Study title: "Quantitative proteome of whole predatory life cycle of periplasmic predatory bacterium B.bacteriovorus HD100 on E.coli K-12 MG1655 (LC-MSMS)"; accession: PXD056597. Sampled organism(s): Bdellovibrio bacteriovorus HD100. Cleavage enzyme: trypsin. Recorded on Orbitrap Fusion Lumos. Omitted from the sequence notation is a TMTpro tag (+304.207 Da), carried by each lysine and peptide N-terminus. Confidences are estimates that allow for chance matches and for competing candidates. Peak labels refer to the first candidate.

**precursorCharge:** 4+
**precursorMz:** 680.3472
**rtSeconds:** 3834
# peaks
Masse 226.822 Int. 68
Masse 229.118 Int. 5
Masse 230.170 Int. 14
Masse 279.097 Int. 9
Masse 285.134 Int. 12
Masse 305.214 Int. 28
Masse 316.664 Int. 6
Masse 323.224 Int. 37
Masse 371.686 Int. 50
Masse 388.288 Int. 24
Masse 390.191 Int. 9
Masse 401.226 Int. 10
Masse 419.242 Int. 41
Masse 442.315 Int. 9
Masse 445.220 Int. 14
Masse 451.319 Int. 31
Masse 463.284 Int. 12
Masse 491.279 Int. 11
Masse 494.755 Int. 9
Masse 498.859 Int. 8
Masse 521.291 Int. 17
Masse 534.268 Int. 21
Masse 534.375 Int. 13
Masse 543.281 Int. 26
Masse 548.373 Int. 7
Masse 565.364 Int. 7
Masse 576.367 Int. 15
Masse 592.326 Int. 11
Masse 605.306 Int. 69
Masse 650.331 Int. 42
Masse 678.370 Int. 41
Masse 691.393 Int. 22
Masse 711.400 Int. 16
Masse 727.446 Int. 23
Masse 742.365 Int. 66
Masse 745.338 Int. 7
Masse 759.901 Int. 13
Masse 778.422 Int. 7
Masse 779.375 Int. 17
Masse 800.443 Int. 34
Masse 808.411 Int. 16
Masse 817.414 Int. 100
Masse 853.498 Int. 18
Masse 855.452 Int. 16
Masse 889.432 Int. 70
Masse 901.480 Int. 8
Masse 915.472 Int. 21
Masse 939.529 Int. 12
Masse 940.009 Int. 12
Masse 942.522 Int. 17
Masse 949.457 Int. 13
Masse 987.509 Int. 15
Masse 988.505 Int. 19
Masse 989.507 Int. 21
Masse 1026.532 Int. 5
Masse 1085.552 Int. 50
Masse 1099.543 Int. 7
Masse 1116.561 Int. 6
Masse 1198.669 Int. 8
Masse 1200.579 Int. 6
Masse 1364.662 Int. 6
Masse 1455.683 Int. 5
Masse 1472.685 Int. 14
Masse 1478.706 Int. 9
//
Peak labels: 419.242 -> y(3) +IMR; 534.268 -> y(4) +D; 605.306 -> y(5) +A; 742.365 -> y(6) +H; 371.686 -> y(6)++; 889.432 -> y(7) +F; 445.220 -> y(7)++; 988.505 -> y(8) +V; 494.755 -> y(8)++; 1085.552 -> y(9) +P; 543.281 -> y(9)++; 1200.579 -> y(10) +D; 1099.543 -> y(16)++; 521.291 -> b(2) +DT; 650.331 -> b(3) +E; 779.375 -> b(4) +E; 678.370 -> b(7)++ +GSK; 759.901 -> b(8)++ +Y; 817.414 -> b(9)++ +D; 915.472 -> b(11)++ +PV; 808.411 -> b(9)-H2O++; 229.118 -> internal-DI; 279.097 -> internal-YD; 285.134 -> internal-FH; 711.400 -> internal-KYD; 305.214 -> cleaved tag; 989.507 -> y(8) isotope
Candidate: DTEEGSKYDPVFHADIMR
Posterior probability: 99%
PTMs: only the fixed ones
Molecular formula: C107[13C]14H186N26[15N]4O38S
Explained intensity: 59%
Bond coverage: 12 of 17
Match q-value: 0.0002
Source protein: Adventurous gliding motility protein U (Bd0417, Q6MQP3)
Location: 224-241
Organism: Bdellovibrio bacteriovorus
Precursor neutral mass: 2717.360 Da
Stretches of unproven order: D1-T2, G5-K7, I16-R18